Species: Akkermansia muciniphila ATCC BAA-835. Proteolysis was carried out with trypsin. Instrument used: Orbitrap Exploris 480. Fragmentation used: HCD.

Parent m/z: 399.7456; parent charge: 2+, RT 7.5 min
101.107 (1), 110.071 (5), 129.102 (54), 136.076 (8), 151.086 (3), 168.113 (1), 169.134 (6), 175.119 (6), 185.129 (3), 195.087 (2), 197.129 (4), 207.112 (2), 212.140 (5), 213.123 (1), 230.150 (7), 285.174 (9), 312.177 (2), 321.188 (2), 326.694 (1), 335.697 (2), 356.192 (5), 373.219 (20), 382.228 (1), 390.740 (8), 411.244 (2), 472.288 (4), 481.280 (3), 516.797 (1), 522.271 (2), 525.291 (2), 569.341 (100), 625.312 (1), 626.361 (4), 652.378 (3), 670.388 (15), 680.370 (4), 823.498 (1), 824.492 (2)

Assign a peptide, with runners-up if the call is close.
KTPVPTR
ID confidence: almost certain, 99%

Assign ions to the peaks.
a1 (101.107) | internal PV-CO (169.134) | y1 (175.119) | internal PV (197.129) | b2-H2O (212.140) | b2-NH3 (213.123) | b2 (230.150) | y5²⁺ (285.174) | y6-H2O²⁺ (326.694) | y6²⁺ (335.697) | y3-NH3 (356.192) | y3 (373.219) | precursor-H2O²⁺ (390.740) | y4 (472.288) | y5 (569.341) | y6-H2O (652.378) | y6 (670.388)